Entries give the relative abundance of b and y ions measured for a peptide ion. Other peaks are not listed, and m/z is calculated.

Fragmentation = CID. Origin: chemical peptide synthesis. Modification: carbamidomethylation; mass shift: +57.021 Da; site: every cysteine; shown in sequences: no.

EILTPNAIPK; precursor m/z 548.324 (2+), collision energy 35
243.134 50 b2+
244.166 110 y2+
320.195 10 y6++
356.218 30 b3+
357.250 30 y3+
370.719 50 y7++
427.261 30 y8++
457.266 60 b4+
483.803 10 y9++
639.382 999 y6+
740.430 180 y7+
852.483 50 b8+
853.514 200 y8+

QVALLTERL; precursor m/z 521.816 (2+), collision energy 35
228.134 125 b2+
288.203 187 y2+
299.171 125 b3+
408.253 62 y7++
412.255 125 b4+
417.246 250 y3+
456.269 500 b8++
518.293 125 y4+
631.377 999 y5+
744.461 187 y6+
815.499 500 y7+

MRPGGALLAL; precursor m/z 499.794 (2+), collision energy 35
203.139 80 y2+
288.149 60 b2+
316.223 20 y3+
342.187 10 b7++
398.729 190 b8++
434.247 999 b9++
570.282 10 b6+
683.366 80 b7+
711.440 100 y8+
796.450 210 b8+
867.541 90 y9+

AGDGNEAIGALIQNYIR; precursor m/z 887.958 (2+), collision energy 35
288.203 20 y2+
415.157 10 b5+
451.266 40 y3+
544.200 30 b6+
565.309 140 y4+
580.843 40 y10++
615.237 50 b7+
693.368 370 y5+
728.321 150 b8+
766.415 10 y14++
785.342 30 b9+
806.452 310 y6+
823.928 20 y15++
856.380 120 b10+
919.536 270 y7+
969.464 110 b11+
990.573 130 y8+
1047.595 999 y9+
1082.548 130 b12+
1160.679 300 y10+
1210.606 60 b13+
1231.716 170 y11+
1324.649 20 b14+
1360.758 40 y12+
1487.713 20 b15+
1600.797 50 b16+

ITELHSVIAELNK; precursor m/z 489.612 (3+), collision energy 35
187.624 70 y3++
215.139 120 b2+
261.156 10 y2+
287.663 20 y5++
297.666 10 b5++
341.182 10 b6++
344.182 70 b3+
374.240 40 y3+
390.716 60 b7++
447.258 70 b8++
503.282 70 y4+
505.785 40 y9++
547.298 20 b10++
562.327 100 y10++
574.320 200 y5+
594.325 20 b5+
626.848 529 y11++
677.372 999 y12++
687.404 200 y6+
780.425 90 b7+
786.472 20 y7+
873.504 20 y8+
893.509 20 b8+

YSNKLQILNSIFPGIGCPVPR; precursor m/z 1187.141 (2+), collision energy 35
468.293 30 y4+
493.241 20 b4+
606.325 60 b5+
628.324 20 y5+
685.345 200 y6+
734.383 50 b6+
798.429 20 y7+
847.467 130 b7+
855.451 50 y8+
952.503 999 y9+
953.498 80 b17++
960.551 120 b8+
1005.072 40 y18++
1051.559 90 b19++
1062.093 30 y19++
1074.594 80 b9+
1099.572 579 y10+
1161.626 60 b10+
1212.656 130 y11+
1274.710 170 b11+
1299.688 190 y12+
1413.731 330 y13+
1421.779 440 b12+
1518.832 30 b13+
1526.815 390 y14+
1575.853 20 b14+
1639.899 170 y15+
1688.937 160 b15+
1745.958 20 b16+
1767.957 160 y16+
1881.042 80 y17+
1905.989 50 b17+

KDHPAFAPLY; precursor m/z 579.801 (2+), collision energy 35
182.081 30 y1+
244.129 40 b2+
295.165 40 y2+
381.188 180 b3+
384.195 10 b7++
392.218 360 y3+
432.722 210 b8++
463.255 210 y4+
478.241 10 b4+
489.264 999 b9++
549.278 80 b5+
610.324 30 y5+
696.346 250 b6+
767.383 569 b7+
778.413 230 y7+
864.436 30 b8+
915.472 50 y8+
977.520 150 b9+
1030.499 10 y9+

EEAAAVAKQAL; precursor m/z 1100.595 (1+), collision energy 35
330.130 20 b3+
401.167 20 b4+
459.293 140 y4+
472.204 70 b5+
530.330 230 y5+
571.272 180 b6+
629.398 110 y6+
642.309 280 b7+
700.435 70 y7+
770.404 160 b8+
771.472 50 y8+
842.509 190 y9+
898.463 929 b9+
969.500 999 b10+
971.552 70 y10+

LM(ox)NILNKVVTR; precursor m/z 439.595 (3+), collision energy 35
175.119 40 y1+
237.655 30 y4++
261.127 90 b2+
276.167 80 y2+
301.703 50 y5++
358.724 90 y6++
375.170 350 b3+
415.266 190 y7++
422.241 140 b7++
471.808 150 y8++
474.303 300 y4+
488.254 100 b4+
521.310 30 b9++
528.830 999 y9++
571.834 20 b10++
601.338 140 b5+
602.398 370 y5+
715.381 40 b6+
716.441 30 y6+
829.525 20 y7+
843.476 30 b7+

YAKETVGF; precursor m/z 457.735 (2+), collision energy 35
166.086 340 y1+
223.108 639 y2+
235.108 360 b2+
322.176 80 y3+
346.684 10 b6++
363.203 40 b3+
375.195 50 b7++
423.224 30 y4+
492.245 30 b4+
552.266 70 y5+
593.293 80 b5+
680.361 999 y6+
692.361 859 b6+
749.383 370 b7+
751.398 170 y7+

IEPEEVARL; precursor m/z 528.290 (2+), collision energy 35
243.134 130 b2+
359.240 10 y3+
407.227 999 y7++
462.743 100 b8++
587.351 10 y5+
813.446 340 y7+

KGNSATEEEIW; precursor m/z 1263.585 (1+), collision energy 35
458.236 20 b5+
559.283 20 b6+
688.326 70 b7+
817.369 110 b8+
946.411 300 b9+
1059.495 999 b10+
1135.490 20 y10+